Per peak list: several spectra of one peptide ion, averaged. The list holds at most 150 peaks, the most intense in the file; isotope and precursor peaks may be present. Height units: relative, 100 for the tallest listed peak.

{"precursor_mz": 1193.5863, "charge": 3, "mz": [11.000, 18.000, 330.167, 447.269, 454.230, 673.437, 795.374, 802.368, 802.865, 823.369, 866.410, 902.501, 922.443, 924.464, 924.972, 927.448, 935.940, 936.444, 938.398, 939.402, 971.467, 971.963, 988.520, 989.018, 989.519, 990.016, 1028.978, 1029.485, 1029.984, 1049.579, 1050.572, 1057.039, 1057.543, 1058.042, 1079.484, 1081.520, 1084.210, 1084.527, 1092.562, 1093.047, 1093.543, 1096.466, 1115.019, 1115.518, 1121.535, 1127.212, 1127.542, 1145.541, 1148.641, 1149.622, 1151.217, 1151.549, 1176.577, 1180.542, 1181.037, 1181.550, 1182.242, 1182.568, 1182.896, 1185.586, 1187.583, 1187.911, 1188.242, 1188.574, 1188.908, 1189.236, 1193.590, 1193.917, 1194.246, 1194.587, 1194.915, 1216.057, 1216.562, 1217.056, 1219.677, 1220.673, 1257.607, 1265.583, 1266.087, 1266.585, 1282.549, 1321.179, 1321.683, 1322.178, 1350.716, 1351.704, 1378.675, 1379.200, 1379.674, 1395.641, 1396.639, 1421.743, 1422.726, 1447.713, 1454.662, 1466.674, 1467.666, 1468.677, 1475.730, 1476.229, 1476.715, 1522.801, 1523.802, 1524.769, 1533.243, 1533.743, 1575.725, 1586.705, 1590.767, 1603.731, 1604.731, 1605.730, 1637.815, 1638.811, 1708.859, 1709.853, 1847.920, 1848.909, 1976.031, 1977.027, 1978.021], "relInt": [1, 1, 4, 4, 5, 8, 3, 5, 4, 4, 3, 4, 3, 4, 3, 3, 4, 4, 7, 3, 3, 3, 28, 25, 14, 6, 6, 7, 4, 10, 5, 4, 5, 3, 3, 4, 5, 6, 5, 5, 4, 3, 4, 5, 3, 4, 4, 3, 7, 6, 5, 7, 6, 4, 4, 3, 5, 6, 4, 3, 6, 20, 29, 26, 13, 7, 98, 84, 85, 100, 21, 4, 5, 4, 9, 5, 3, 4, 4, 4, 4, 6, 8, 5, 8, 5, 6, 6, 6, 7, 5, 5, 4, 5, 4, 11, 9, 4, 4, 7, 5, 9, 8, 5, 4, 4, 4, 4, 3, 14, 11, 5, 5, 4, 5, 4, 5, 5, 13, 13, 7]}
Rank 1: SLEANNGHDGTWIAHPGLADTAMAVFNDILGSRK (confidence 99%)
Molecular formula: C155H240N46O50S; Theoretical neutral mass: 3577.7372 Da; Share of listed intensity explained: 85%; From protein: Malate synthase A (aceB, P08997)
Ion assignments:
447.269,y4
673.437,y6
902.501,y8
1049.579,y9
1148.641,y10
1219.677,y11
1350.716,y12
1421.743,y13
1522.801,y14
1637.815,y15
1708.859,y16
1976.031,y19
988.520,y19++
1057.039,y20++
1092.562,y21++
1321.179,y25++
1378.675,y26++
1475.730,y28++
330.167,b3
823.369,b8
938.398,b9
1096.466,b11
1282.549,b12
1395.641,b13
1466.674,b14
1603.731,b15
802.368,b15++
935.940,b18++
971.467,b19++
1028.978,b20++
1079.484,b21++
1115.019,b22++
1180.542,b23++
1216.057,b24++
1265.583,b25++
1586.705,b15-NH3
927.448,b18-NH3++
795.374,a8
1575.725,a15
1187.583,prec-H2O+++
1187.911,prec-NH3+++
1193.590,prec+++
454.230,internal PGLAD
802.865,b15++ 13C
936.444,b18++ 13C
939.402,b9 13C
971.963,b19++ 13C
989.018,y19++ 13C
989.519,y19++ 13C2
990.016,y19++ 13C3
1029.485,b20++ 13C
1029.984,b20++ 13C2
1050.572,y9 13C
1057.543,y20++ 13C
1058.042,y20++ 13C2
1093.047,y21++ 13C
1093.543,y21++ 13C2
1115.518,b22++ 13C
1181.037,b23++ 13C
1181.550,b23++ 13C2
1188.242,prec-NH3+++ 13C
1188.574,prec-NH3+++ 13C2
1188.908,prec-NH3+++ 13C3
1193.917,prec+++ 13C
1194.246,prec+++ 13C2
1194.587,prec+++ 13C3
1216.562,b24++ 13C
1217.056,b24++ 13C2
1220.673,y11 13C
1266.087,b25++ 13C
1266.585,b25++ 13C2
1321.683,y25++ 13C
1322.178,y25++ 13C2
1351.704,y12 13C
1396.639,b13 13C
1422.726,y13 13C
1467.666,b14 13C
1468.677,b14 13C2
1476.229,y28++ 13C
1476.715,y28++ 13C2
1523.802,y14 13C
1604.731,b15 13C
1605.730,b15 13C2
1638.811,y15 13C
1709.853,y16 13C
1977.027,y19 13C
1978.021,y19 13C2

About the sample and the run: Taxon: Escherichia coli. For these spectra the fragmentation method was HCD.